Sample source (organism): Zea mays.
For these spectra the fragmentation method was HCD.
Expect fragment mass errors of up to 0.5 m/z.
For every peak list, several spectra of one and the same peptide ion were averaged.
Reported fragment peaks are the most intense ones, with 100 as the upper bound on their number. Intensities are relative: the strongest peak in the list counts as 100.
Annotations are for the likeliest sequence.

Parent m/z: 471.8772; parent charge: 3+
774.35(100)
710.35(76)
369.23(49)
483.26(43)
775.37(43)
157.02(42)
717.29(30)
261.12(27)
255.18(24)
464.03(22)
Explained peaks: 157.02: y1-H2O, 261.12: y6+++, 255.18: y2-NH3
Sequences that fit:
1. DEAM[Oxidation]LGM[Oxidation]SM[Oxidation]KPR, 60%
2. other, 40%